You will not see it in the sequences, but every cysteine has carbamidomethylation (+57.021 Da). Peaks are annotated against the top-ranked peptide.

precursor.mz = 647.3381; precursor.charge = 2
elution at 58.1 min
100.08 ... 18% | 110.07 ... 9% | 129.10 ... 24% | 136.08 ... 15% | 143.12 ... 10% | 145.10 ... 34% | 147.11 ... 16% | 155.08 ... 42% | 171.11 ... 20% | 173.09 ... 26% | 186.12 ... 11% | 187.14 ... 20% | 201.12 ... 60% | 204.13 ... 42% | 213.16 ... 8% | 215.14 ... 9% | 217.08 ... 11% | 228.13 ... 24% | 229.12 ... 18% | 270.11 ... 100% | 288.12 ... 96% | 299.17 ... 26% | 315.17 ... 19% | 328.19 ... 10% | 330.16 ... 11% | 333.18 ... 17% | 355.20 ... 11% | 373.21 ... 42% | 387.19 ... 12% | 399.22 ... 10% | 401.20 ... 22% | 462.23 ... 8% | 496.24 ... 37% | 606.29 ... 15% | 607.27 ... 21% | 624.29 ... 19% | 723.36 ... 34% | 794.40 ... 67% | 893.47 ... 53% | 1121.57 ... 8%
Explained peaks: y1 at 147.11, y2 at 204.13, y3 at 333.18, y4 at 496.24, y5 at 624.29, y6 at 723.36, y7 at 794.40, y8 at 893.47, y10 at 1121.57, b2 at 173.09, b3 at 288.12, b4 at 401.20, y1-H2O at 129.10, y2-H2O at 186.12, y3-H2O at 315.17, y5-H2O at 606.29, y5-NH3 at 607.27, b2-H2O at 155.08, b3-H2O at 270.11, a2 at 145.10, a4 at 373.21, int(VA-CO) at 143.12, int(VA) at 171.11, int(DI-CO) at 201.12, int(IV) at 213.16, int(TD) at 217.08, int(VQ) at 228.13, int(DI) at 229.12, int(AVQ) at 299.17, int(DIV) at 328.19, int(TDI) at 330.16, int(DIVA) at 399.22, int(AVQY) at 462.23, Imm-Y at 136.08
Best candidate: ATDIVAVQYEGK - near certain
Modified residues: none | Mass error: +0.3 ppm | Share of listed intensity explained: 93% | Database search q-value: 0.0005 | Residues whose order the peaks leave open: A1-T2

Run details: Proteins were proteolysed with trypsin. MS instrument: Q Exactive | fragmentation: HCD.